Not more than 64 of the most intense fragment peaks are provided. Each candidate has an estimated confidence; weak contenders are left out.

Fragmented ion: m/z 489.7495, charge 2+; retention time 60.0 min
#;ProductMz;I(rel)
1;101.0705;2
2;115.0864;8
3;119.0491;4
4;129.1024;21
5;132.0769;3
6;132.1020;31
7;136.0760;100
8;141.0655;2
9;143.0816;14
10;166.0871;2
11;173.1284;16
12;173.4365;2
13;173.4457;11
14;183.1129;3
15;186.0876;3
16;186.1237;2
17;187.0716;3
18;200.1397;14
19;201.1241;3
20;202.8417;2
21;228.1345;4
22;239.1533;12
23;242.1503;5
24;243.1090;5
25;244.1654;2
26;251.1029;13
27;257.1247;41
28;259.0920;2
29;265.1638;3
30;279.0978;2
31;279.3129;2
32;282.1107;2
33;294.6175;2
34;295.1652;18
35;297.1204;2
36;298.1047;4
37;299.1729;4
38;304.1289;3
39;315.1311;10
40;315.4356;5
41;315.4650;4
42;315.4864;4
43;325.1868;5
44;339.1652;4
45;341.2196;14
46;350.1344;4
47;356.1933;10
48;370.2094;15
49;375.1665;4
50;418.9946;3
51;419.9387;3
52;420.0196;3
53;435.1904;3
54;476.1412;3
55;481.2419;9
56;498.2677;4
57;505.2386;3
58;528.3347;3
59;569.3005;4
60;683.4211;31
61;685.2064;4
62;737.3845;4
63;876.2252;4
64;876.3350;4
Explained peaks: 132.10 = y1; 295.17 = y2; 143.08 = b2; 257.12 = b3; 370.21 = b4; 498.27 = b5; 569.30 = b6; 115.09 = a2; 186.09 = internal AN; 187.07 = internal AD; 200.14 = internal NI-28; 228.13 = internal NI; 242.15 = internal IQ; 251.10 = internal DY-28; 279.10 = internal DY; 299.17 = internal ANI; 315.13 = internal QAD; 350.13 = internal ADY; 356.19 = internal NIQ; 101.07 = imm(Q); 136.08 = imm(Y)
Best candidate: AANIQADYL (99%)
Modified residues: none; Chemical formula: C43H67N11O15; Calculated monoisotopic mass: 977.4818 Da; Cleavages seen: 7 of 8; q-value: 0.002; Taxon: Homo sapiens; Neutral mass: 977.484 Da

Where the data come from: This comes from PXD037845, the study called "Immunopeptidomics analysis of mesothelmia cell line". The sample originates from Homo sapiens. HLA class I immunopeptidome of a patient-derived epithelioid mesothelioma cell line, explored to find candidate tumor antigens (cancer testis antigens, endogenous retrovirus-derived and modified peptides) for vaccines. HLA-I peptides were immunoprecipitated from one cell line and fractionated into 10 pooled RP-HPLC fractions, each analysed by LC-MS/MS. Enzyme field: none; sample not digested. Which instrument? Orbitrap Fusion.